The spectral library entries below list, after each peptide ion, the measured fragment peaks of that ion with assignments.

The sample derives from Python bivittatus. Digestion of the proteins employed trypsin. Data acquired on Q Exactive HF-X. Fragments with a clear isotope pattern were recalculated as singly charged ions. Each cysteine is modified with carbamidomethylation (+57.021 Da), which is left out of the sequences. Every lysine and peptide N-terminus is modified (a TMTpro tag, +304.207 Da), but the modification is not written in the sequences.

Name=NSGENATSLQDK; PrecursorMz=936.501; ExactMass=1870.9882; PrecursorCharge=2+
# m/z, Abund, Ion
230.170, 8, 
232.177, 1, 
233.180, 3, 
305.214, 5, whole tag
388.288, 3, 
419.257, 7, b1
451.320, 18, y1
478.294, 1, a2
506.289, 3, b2
563.311, 2, b3
566.347, 8, y2
664.357, 2, a4
677.378, 1, y3-NH3
692.353, 6, b4
694.405, 7, y3
806.395, 6, b5
807.489, 4, y4
849.436, 2, a6
877.432, 8, b6
894.521, 8, y5
927.495, 3, parent-H2O 2+
960.470, 1, b7-H2O
978.481, 6, b7
995.568, 6, y6
1047.503, 2, b8-H2O
1065.512, 4, b8
1066.605, 3, y7
1160.585, 4, b9-H2O
1178.597, 5, b9
1180.649, 4, y8
1261.543, 1, 
1264.555, 1, 
1306.655, 5, b10
1366.711, 2, y10
1403.661, 2, b11-H2O
1421.681, 12, b11
1439.691, 2, 
1453.744, 4, y11
1567.785, 2, 
1639.822, 2, 
1642.833, 4, 
1680.826, 1, 
1693.838, 5, 
1697.847, 11, 
1710.856, 25, 
1715.873, 37, 
1826.973, 1, 
1835.960, 1, 
1854.969, 13, 
1871.992, 100, parent
1872.114, 3, 
Assignment confidence: 99%

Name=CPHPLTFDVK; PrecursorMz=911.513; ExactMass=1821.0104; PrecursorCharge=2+
# m/z, Abund, Ion
110.072, 5, imm. H
138.055, 2, 
166.061, 3, 
174.160, 2, 
175.119, 2, 
207.124, 4, PH-CO internal
230.170, 14, 
232.177, 3, 
233.180, 7, 
235.119, 11, PH internal
248.194, 3, 
305.214, 12, whole tag
323.225, 3, 
374.237, 7, 
388.288, 4, 
427.298, 3, 
434.257, 3, 
437.250, 12, a1
451.320, 29, y1
465.245, 57, b1
550.389, 30, y2
574.287, 5, PLTFD internal
665.414, 9, y3
671.361, 24, a3
699.357, 49, b3
710.366, 4, 
796.411, 2, b4
809.401, 3, 
812.484, 12, y4
881.500, 3, a5
882.501, 4, 
909.492, 11, b5
913.531, 6, y5
914.533, 8, 
963.533, 5, 
968.551, 6, 
993.530, 3, 
996.514, 2, 
1010.542, 4, b6
1026.616, 4, y6
1106.663, 3, 
1116.515, 2, 
1123.668, 72, y7
1157.609, 3, b7
1197.645, 3, 
1201.657, 8, 
1260.725, 5, y8
1272.636, 24, b8
1290.789, 4, 
1357.780, 6, y9
1358.783, 25, 
1372.714, 6, 
1389.723, 3, 
1518.815, 3, 
1590.843, 3, 
1602.824, 5, 
1643.872, 4, 
1648.810, 8, 
1650.830, 6, 
1661.882, 41, 
1666.900, 66, 
1758.951, 11, 
1804.930, 23, 
1823.020, 100, 
Assignment confidence: 99%

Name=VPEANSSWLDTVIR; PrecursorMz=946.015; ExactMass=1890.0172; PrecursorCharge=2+
# m/z, Abund, Ion
158.092, 1, y1-NH3
159.092, 4, imm. W
175.119, 10, y1
199.108, 1, 
227.103, 2, 
230.170, 5, 
233.180, 2, 
248.194, 2, 
271.176, 3, y2-NH3
288.203, 2, y2
298.140, 2, PEA internal
304.230, 3, 
305.214, 20, whole tag
376.288, 42, a1
387.271, 2, y3
403.279, 1, 
404.283, 86, b1
412.183, 2, PEAN internal
444.293, 1, 
488.319, 35, y4
586.319, 1, y5-NH3
603.347, 3, y5
630.378, 4, b3
701.416, 2, b4
716.430, 2, y6
754.311, 1, 
815.458, 2, b5
902.504, 2, 
903.510, 2, 
937.513, 1, 
971.512, 1, b7-H2O
972.516, 2, y8-NH3
989.531, 2, b7
990.539, 3, 
1000.436, 3, 
1076.573, 4, y9
1083.478, 1, 
1157.592, 1, b8-H2O
1174.598, 3, 
1183.541, 1, 
1191.619, 4, 
1262.657, 11, 
1313.638, 1, 
1391.698, 3, 
1403.713, 3, b10
1444.722, 2, 
1469.736, 4, y13-H2O
1471.730, 4, 
1488.751, 100, 
1586.817, 3, 
1659.855, 2, 
1662.864, 3, 
1713.871, 4, 
1717.885, 8, 
1730.889, 28, 
1735.906, 56, 
1760.892, 3, 
1765.914, 1, 
1875.005, 2, 
1892.026, 62, 
Assignment confidence: 99%